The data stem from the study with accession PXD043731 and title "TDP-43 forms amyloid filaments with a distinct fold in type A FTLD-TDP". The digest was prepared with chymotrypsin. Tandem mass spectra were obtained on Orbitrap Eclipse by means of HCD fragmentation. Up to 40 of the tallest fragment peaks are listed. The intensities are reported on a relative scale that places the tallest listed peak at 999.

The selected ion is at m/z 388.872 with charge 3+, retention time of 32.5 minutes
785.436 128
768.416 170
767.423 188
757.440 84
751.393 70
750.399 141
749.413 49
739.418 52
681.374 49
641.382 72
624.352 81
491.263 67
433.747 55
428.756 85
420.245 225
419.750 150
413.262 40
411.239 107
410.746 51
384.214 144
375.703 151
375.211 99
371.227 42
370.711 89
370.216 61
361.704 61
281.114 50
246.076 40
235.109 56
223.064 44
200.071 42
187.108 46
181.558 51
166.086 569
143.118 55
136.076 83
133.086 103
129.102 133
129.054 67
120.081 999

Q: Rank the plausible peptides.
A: QKRLDGSVDF (99%)

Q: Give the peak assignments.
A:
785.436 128 [b7]
768.416 170 [none]
767.423 188 [b7-H2O]
757.440 84 [none]
751.393 70 [none]
750.399 141 [none]
749.413 49 [none]
739.418 52 [none]
681.374 49 [b6-NH3]
641.382 72 [b5]
624.352 81 [b5-NH3]
491.263 67 [b9-H2O++]
433.747 55 [b8-H2O++]
428.756 85 [none]
420.245 225 [none]
419.750 150 [none]
413.262 40 [b3]
411.239 107 [none]
410.746 51 [none]
384.214 144 [b7-H2O++]
375.703 151 [none]
375.211 99 [none]
371.227 42 [none]
370.711 89 [none]
370.216 61 [none]
361.704 61 [none]
281.114 50 [y2]
246.076 40 [none]
235.109 56 [none]
223.064 44 [none]
200.071 42 [none]
187.108 46 [int. SV]
181.558 51 [none]
166.086 569 [y1]
143.118 55 [none]
136.076 83 [none]
133.086 103 [none]
129.102 133 [none]
129.054 67 [none]
120.081 999 [b2-H2O++]

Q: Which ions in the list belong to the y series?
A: y1 and y2.

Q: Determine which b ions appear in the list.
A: b3, b5 and b7.

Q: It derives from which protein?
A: Fibrinogen gamma chain (FGG, P02679), residues 221 to 230.